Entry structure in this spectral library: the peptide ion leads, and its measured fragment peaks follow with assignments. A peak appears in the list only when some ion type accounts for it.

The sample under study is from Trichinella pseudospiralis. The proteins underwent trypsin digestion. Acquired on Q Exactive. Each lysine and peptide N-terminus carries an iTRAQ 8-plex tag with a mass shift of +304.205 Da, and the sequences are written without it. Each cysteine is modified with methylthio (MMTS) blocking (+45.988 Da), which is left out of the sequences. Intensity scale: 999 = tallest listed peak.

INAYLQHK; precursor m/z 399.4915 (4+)
(101.071, 87) "imm. Q"
(110.071, 639) "imm. H"
(136.075, 999) "imm. Y"
(294.690, 412) "y2(2+)"
(305.208, 339) "tag ion"
(349.150, 185) "internal NAY"
(350.206, 243) "y3-NH3(2+)"
(390.296, 52) "a1"
(415.259, 69) "y4(2+)"
(418.293, 239) "b1"
(451.314, 651) "y1"
(496.792, 53) "y5(2+)"
(532.330, 140) "b2"
(588.372, 356) "y2"
(699.405, 77) "y3-NH3"
Probability correct: 0.99

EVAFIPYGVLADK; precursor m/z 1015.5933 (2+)
(102.055, 67) "imm. E"
(136.075, 495) "imm. Y"
(305.208, 428) "tag ion"
(406.254, 114) "a1"
(417.209, 152) "internal PYGV"
(434.249, 965) "b1"
(451.312, 999) "y1"
(505.323, 180) "a2"
(533.318, 542) "b2"
(566.337, 159) "y2"
(604.353, 817) "b3"
(637.373, 162) "y3"
(750.446, 183) "y4"
(751.422, 965) "b4"
(864.506, 605) "b5"
(1166.661, 507) "y8"
Probability correct: 0.99

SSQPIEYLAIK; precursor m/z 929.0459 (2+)
(101.071, 86) "imm. Q"
(102.055, 53) "imm. E"
(136.075, 460) "imm. Y"
(305.207, 351) "tag ion"
(340.184, 215) "internal PIE"
(392.239, 422) "b1"
(451.314, 999) "y1"
(461.264, 135) "b2-H2O"
(479.272, 209) "b2"
(564.397, 277) "y2"
(579.334, 229) "a3"
(589.321, 284) "b3-H2O"
(607.329, 832) "b3"
(635.434, 285) "y3"
(687.364, 102) "internal PIEYLA"
(817.463, 203) "b5"
(946.513, 321) "b6"
(1109.572, 264) "b7"
(1222.648, 229) "b8"
(1250.748, 222) "y8"
(1293.681, 271) "b9"
(1406.774, 100) "b10"
Probability correct: 0.99

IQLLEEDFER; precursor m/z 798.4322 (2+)
(102.055, 72) "imm. E"
(112.087, 81) "imm. R-NH3"
(158.091, 96) "y1-NH3"
(175.118, 999) "y1"
(390.296, 219) "a1"
(418.291, 890) "b1"
(451.229, 921) "y3"
(546.349, 359) "b2"
(566.256, 230) "y4"
(659.429, 219) "b3"
(695.304, 357) "y5"
(772.510, 68) "b4"
(824.344, 298) "y6"
(937.418, 313) "y7"
(1050.501, 332) "y8"
(1145.636, 83) "b7"
(1160.549, 200) "y9-H2O"
(1161.551, 354) "y9-NH3"
(1178.557, 533) "y9"
Probability correct: 0.99

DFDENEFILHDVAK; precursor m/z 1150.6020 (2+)
(110.071, 341) "imm. H"
(251.148, 62) "internal LH"
(253.092, 198) "internal HD"
(305.208, 294) "tag ion"
(366.176, 106) "internal LHD"
(420.234, 999) "b1"
(451.313, 732) "y1"
(522.352, 439) "y2"
(539.307, 109) "a2"
(567.298, 205) "b2"
(621.419, 447) "y3"
(682.327, 637) "b3"
(736.450, 267) "y4"
(811.371, 201) "b4"
(840.390, 322) "b11(2+)"
(873.504, 323) "y5"
(925.419, 259) "b5"
(986.585, 219) "y6"
(1026.458, 131) "a6"
(1054.455, 461) "b6"
(1099.670, 50) "y7"
(1142.093, 54) "p-NH3(2+)"
(1173.526, 142) "a7"
(1201.527, 592) "b7"
(1246.741, 57) "y8"
(1297.600, 49) "b8-NH3"
(1314.611, 439) "b8"
(1427.688, 299) "b9"
(1679.768, 191) "b11"
Probability correct: 0.99